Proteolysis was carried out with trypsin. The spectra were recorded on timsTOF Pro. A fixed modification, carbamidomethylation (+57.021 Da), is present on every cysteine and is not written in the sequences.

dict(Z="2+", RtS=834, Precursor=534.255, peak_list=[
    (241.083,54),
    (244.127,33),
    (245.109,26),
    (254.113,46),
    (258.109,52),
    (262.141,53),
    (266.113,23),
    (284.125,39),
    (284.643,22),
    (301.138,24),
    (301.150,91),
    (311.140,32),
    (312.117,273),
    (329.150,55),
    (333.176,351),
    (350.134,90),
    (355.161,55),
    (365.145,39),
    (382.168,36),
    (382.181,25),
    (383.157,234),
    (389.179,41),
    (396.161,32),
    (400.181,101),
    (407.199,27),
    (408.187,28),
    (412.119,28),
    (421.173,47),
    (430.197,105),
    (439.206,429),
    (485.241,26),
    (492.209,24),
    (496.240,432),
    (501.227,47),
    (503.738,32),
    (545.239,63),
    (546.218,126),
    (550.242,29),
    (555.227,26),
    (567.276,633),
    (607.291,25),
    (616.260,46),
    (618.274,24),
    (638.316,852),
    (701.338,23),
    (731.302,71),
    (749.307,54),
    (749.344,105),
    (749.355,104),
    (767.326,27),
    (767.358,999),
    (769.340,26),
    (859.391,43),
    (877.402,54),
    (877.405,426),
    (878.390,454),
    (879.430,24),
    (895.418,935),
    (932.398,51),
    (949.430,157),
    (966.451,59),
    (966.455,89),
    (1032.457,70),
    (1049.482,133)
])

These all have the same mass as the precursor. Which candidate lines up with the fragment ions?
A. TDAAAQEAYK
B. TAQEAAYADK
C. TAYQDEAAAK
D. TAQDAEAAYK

B - TAQEAAYADK.

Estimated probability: 0.99
Peak labels: y2 at 262.141 | y3 at 333.176 | y4 at 496.240 | y5 at 567.276 | y6 at 638.316 | y7 at 767.358 | y8 at 895.418 | y9 at 966.451 | b3 at 301.150 | b4 at 430.197 | b5 at 501.227 | y2-H2O at 244.127 | y2-NH3 at 245.109 | y7-H2O at 749.344 | y8-H2O at 877.405 | y8-NH3 at 878.390 | y8-H2O++ at 439.206 | y9-NH3 at 949.430 | b3-NH3 at 284.125 | int(QE) at 258.109 | int(YAD) at 350.134 | int(AQEA) at 400.181 | int(AYAD) at 421.173